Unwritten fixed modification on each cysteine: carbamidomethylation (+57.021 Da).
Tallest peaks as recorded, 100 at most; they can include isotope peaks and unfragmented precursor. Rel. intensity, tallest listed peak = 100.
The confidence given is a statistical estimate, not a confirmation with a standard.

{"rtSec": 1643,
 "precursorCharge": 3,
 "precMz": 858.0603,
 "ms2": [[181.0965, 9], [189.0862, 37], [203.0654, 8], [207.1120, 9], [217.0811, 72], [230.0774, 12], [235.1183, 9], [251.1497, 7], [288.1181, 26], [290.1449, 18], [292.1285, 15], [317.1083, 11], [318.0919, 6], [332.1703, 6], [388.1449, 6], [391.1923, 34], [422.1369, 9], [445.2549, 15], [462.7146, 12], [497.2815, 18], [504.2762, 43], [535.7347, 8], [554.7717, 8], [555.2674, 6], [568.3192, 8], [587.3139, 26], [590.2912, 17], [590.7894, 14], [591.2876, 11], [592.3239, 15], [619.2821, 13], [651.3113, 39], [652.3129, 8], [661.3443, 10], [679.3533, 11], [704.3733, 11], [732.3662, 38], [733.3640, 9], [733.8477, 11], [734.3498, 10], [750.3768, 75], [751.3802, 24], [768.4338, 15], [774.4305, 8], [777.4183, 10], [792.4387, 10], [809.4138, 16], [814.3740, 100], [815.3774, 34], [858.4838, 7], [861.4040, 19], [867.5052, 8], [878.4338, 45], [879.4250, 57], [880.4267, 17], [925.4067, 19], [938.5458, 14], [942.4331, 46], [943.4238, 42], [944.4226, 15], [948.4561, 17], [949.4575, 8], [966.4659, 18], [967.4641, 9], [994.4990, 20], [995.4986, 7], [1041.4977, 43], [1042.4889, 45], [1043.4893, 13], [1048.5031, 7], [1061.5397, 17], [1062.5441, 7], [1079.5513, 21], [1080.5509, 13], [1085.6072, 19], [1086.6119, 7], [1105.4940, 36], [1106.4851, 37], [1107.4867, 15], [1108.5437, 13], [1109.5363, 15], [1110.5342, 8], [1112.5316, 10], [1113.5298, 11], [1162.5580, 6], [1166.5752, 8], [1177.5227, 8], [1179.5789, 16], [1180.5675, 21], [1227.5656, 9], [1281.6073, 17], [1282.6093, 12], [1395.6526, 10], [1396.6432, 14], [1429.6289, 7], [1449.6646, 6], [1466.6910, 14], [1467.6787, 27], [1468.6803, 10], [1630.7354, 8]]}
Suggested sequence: SEAPPHIFSISDN(+0.98)AYQYM(+15.99)LTDR
Certainty: 50%
Next best: SEAPPHIFSISDNAYQYM(+15.99)LTDR as its M+1 isotope [40%]; SEAPPHIFSISDNAYQ(+0.98)YM(+15.99)LTDR [5%]
Peak annotations (first sequence): y2 (290.1449), y3 (391.1923), y4 (504.2762), y5 (651.3113), y6 (814.3740), y7 (942.4331), y8 (1105.4940), b2 (217.0811), b3 (288.1181), b6 (619.2821), b7 (732.3662), b9 (966.4659), b10 (1079.5513), b11 (1166.5752), b12 (1281.6073), b13 (1396.6432), b14 (1467.6787), b15 (1630.7354), y5-CH4SO (587.3139), y6-CH4SO (750.3768), y7-CH4SO (878.4338), y7-NH3 (925.4067), y7-H2O^2 (462.7146), y8-CH4SO (1041.4977), y9-CH4SO (1112.5316), y10-CH4SO (1227.5656), b9-H2O (948.4561), b10-H2O (1061.5397), b14-H2O (1449.6646), a2 (189.0862), a6 (591.2876), a7 (704.3733), internal SD (203.0654), internal PH (235.1183), internal HI (251.1497), internal YQ (292.1285), internal SDN(+0.98) (318.0919), internal PPH (332.1703), internal PPHI (445.2549), internal PPHIF (592.3239), internal PPHIFS (679.3533), y5+i (652.3129), b7+i (733.3640), y6-CH4SO+i (751.3802), y6+i (815.3774), b9-H2O+i (949.4575), b9+i (967.4641), b10-H2O+i (1062.5441), b10+i (1080.5509), y9-CH4SO+i (1113.5298), b12+i (1282.6093), b14+i (1468.6803)

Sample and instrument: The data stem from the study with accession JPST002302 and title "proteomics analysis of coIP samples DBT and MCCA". Species sampled: Mus musculus. Experimental condition: genotype: wild type; treatment: anti-MCCA antibody pull-down. Proteins were subjected to digestion with trypsin. For these measurements the instrument was Q Exactive and fragmentation was done by HCD.